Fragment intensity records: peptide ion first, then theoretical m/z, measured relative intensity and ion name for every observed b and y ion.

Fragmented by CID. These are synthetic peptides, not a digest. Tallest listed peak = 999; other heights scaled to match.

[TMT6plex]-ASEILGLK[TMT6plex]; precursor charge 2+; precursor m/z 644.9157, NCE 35
301.207 (230) (b1)
376.276 (649) (y1)
388.239 (100) (b2)
489.360 (280) (y2)
517.282 (739) (b3)
546.381 (999) (y3)
630.366 (729) (b4)
659.465 (529) (y4)
743.450 (679) (b5)
772.549 (450) (y5)
800.472 (310) (b6)
901.592 (140) (y6)
913.556 (400) (b7)
988.624 (420) (y7)

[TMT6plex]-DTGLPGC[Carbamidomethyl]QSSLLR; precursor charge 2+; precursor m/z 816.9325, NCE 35
345.197 (150) (b1)
401.287 (20) (y3)
446.245 (70) (b2)
488.319 (20) (y4)
503.266 (250) (b3)
509.261 (10) (y9²⁺)
575.351 (40) (y5)
616.350 (679) (b4)
644.838 (40) (y12²⁺)
703.410 (40) (y6)
713.403 (50) (b5)
770.425 (80) (b6)
863.440 (30) (y7)
920.462 (60) (y8)
930.455 (50) (b7)
1017.515 (999) (y9)
1058.514 (50) (b8)
1130.599 (70) (y10)
1145.546 (50) (b9)
1187.620 (130) (y11)
1232.578 (50) (b10)
1288.668 (280) (y12)
1345.662 (60) (b11)
1458.746 (150) (b12)

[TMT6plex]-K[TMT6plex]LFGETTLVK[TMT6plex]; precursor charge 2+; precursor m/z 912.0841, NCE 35
376.276 (919) (y1)
475.344 (480) (y2)
517.326 (70) (b5²⁺)
567.850 (120) (b6²⁺)
587.428 (999) (b1)
588.428 (420) (y3)
618.374 (390) (b7²⁺)
674.916 (270) (b8²⁺)
689.476 (220) (y4)
700.512 (460) (b2)
724.450 (290) (b9²⁺)
790.524 (549) (y5)
847.581 (500) (b3)
904.602 (110) (b4)
919.566 (40) (y6)
976.588 (569) (y7)
1033.645 (539) (b5)
1123.656 (609) (y8)
1134.692 (210) (b6)
1235.740 (270) (b7)
1236.740 (909) (y9)
1348.824 (579) (b8)
1447.892 (949) (b9)

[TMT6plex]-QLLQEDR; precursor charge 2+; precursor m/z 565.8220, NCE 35
175.119 (300) (y1)
274.127 (10) (y4²⁺)
290.146 (589) (y2)
330.669 (90) (y5²⁺)
358.229 (310) (b1)
419.188 (30) (y3)
471.313 (380) (b2)
547.247 (90) (y4)
584.397 (370) (b3)
660.331 (160) (y5)
712.456 (370) (b4)
773.415 (310) (y6)
841.498 (999) (b5)
956.525 (939) (b6)

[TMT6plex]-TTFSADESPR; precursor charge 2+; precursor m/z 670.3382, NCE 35
272.172 (30) (y2)
331.218 (50) (b1)
359.204 (270) (y3)
432.266 (40) (b2)
488.246 (739) (y4)
579.334 (70) (b3)
603.273 (30) (y5)
737.403 (50) (b5)
761.342 (60) (y7)
852.430 (999) (b6)
908.411 (50) (y8)
981.473 (270) (b7)
1009.458 (100) (y9)
1068.505 (130) (b8)
1165.557 (20) (b9)

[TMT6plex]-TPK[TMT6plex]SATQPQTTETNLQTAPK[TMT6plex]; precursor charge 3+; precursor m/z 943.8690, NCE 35
331.218 (50) (b1)
376.276 (140) (y1)
393.268 (10) (b3²⁺)
436.784 (20) (b4²⁺)
472.302 (70) (b5²⁺)
473.328 (999) (y2)
500.803 (20) (y7²⁺)
522.826 (50) (b6²⁺)
544.366 (220) (y3)
551.327 (10) (y8²⁺)
586.856 (400) (b7²⁺)
635.382 (20) (b8²⁺)
645.413 (390) (y4)
699.411 (160) (b9²⁺)
716.896 (30) (y11²⁺)
749.935 (130) (b10²⁺)
773.472 (290) (y5)
785.529 (40) (b3)
800.459 (160) (b11²⁺)
829.452 (180) (y13²⁺)
864.980 (509) (b12²⁺)
872.561 (30) (b4)
886.556 (220) (y6)
893.481 (70) (y14²⁺)
915.504 (360) (b13²⁺)
972.526 (350) (b14²⁺)
1000.599 (180) (y7)
1029.068 (879) (b15²⁺)
1044.645 (90) (b6)
1093.097 (819) (b16²⁺)
1101.646 (210) (y8)
1143.621 (390) (b17²⁺)
1172.704 (559) (b7)
1179.139 (659) (b18²⁺)
1230.689 (90) (y9)
1250.195 (190) (y19²⁺)
1331.737 (70) (y10)
1397.815 (50) (b9)
1432.785 (60) (y11)
1498.863 (30) (b10)
1657.896 (70) (y13)
1728.953 (30) (b12)